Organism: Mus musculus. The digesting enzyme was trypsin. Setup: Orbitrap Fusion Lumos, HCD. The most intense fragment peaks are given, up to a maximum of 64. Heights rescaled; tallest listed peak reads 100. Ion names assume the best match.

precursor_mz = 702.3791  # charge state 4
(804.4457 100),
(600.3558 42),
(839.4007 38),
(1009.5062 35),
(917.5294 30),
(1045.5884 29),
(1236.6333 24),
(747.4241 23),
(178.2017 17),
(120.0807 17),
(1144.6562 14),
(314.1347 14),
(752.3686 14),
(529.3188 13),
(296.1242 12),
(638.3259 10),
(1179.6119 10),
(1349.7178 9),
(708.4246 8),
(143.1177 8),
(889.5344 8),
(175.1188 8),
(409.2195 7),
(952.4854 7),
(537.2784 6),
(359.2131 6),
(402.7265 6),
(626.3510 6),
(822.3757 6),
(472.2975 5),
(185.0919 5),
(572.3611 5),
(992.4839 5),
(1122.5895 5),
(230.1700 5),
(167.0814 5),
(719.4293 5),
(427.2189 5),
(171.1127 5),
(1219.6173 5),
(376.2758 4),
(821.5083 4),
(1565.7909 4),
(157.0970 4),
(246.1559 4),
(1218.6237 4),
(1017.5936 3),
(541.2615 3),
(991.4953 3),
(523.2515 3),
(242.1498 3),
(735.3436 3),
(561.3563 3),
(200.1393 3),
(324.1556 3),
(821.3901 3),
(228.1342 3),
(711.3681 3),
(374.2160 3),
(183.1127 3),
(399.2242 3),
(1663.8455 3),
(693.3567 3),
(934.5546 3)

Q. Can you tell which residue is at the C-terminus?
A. Arginine [R].

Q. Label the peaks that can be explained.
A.
| m/z | ion |
|---|---|
| 804.4457 | b6 |
| 600.3558 | b4 |
| 839.4007 | y7 |
| 1009.5062 | y9 |
| 917.5294 | b7 |
| 1045.5884 | b8 |
| 1236.6333 | y12 |
| 747.4241 | b5 |
| 120.0807 | imm(F) |
| 1144.6562 | b9 |
| 314.1347 | internal PSE |
| 752.3686 | y6 |
| 529.3188 | b3 |
| 296.1242 | internal PSE-H2O |
| 638.3259 | y5 |
| 1179.6119 | y11 |
| 1349.7178 | y13 |
| 143.1177 | internal LG-CO |
| 889.5344 | a7 |
| 175.1188 | y1 |
| 409.2195 | y3 |
| 952.4854 | y8 |
| 537.2784 | y4 |
| 359.2131 | b1 |
| 822.3757 | y7-NH3 |
| 472.2975 | b2 |
| 185.0919 | internal PS |
| 572.3611 | a4 |
| 992.4839 | y9-NH3 |
| 1122.5895 | y10 |
| 230.1700 | intact tag |
| 167.0814 | internal PS-H2O |
| 719.4293 | a5 |
| 427.2189 | internal PSEL |
| 171.1127 | internal LG |
| 1219.6173 | y12-NH3 |
| 1565.7909 | y15 |
| 157.0970 | internal PS-CO |
| 246.1559 | y2 |
| 1218.6237 | y12-H2O |
| 1017.5936 | a8 |
| 541.2615 | internal PSELGG |
| 991.4953 | y9-H2O |
| 242.1498 | internal LQ |
| 735.3436 | y6-NH3 |
| 200.1393 | internal QV-CO |
| 821.3901 | y7-H2O |
| 228.1342 | internal QV |

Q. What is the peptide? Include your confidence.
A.
1. [TMT6plex]-ELGAFGLQVPSELGGLGLSNTQYAR 99%

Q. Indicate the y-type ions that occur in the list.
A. y1, y2, y3, y4, y5, y6, y7, y8, y9, y10, y11, y12, y13 and y15.